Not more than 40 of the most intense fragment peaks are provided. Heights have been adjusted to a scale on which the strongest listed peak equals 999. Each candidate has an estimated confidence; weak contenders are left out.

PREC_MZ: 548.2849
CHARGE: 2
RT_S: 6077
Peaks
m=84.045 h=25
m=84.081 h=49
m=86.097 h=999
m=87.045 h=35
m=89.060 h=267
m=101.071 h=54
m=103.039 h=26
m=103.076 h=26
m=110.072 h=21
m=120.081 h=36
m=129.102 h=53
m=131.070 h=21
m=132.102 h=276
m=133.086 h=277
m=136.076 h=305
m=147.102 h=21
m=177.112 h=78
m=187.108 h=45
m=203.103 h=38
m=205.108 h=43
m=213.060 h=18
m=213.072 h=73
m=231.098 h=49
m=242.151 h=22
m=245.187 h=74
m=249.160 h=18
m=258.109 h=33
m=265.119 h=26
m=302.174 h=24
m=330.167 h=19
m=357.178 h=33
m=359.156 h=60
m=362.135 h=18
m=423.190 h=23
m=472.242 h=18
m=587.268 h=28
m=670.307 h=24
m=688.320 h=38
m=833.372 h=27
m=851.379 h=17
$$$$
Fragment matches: Imm-E-H2O at 84.045 | Imm-L/I at 86.097 | Imm-Q at 101.071 | y1 at 132.102 | Imm-Y at 136.076 | a2 at 203.103 | b2 at 231.098 | internal-QL at 242.151 | y2 at 245.187 | internal-EQ at 258.109 | internal-TY at 265.119 | internal-LDT at 330.167 | internal-QLD at 357.178 | b3 at 359.156 | b4 at 472.242 | b5 at 587.268 | b6-H2O at 670.307 | b6 at 688.320 | b7-H2O at 833.372 | b7 at 851.379
Best match: TEQLDTYIL
Estimated confidence: firm, 99%
Mods: none
Theoretical neutral mass: 1094.5496 Da
Matched intensity: 65%
Protein: Kelch-like protein 22 (KLHL22, Q53GT1)
Protein positions: 168-176
Species: Homo sapiens
Neutral mass: 1094.555 Da

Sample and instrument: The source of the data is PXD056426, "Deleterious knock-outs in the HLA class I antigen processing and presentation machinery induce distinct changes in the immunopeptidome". Derived from Homo sapiens. Recorded for this sample: strain: HAP1; material: cultured cells; extract: HLA class I immunopeptides (W6/32 immunoprecipitation). Proteolytic digestion was not part of the sample preparation. Spectra were recorded on Q Exactive HF using HCD fragmentation.